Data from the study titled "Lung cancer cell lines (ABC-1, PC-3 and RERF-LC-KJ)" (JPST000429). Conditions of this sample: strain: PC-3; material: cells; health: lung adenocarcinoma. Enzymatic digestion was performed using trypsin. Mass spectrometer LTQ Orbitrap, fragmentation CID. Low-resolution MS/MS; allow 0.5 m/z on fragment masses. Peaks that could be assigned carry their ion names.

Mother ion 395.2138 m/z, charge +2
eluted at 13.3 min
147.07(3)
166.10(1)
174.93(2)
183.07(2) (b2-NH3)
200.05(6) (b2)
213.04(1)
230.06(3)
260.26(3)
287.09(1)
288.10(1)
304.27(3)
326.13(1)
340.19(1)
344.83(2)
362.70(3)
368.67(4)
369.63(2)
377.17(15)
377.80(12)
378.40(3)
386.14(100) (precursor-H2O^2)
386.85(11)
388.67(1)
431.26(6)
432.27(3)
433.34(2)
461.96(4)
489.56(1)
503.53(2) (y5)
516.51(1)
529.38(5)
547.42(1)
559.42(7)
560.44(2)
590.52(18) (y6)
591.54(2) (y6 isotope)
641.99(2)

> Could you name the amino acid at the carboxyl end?
Arginine, R.

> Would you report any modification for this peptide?
No modifications to list.

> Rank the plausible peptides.
AQSAGTVR
Match confidence: confident, 98%

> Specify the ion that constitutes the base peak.
The signal at m/z 386.14 is annotated precursor-H2O^2: the whole peptide after loss of water.

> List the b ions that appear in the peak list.
b2.

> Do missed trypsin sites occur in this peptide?
None present.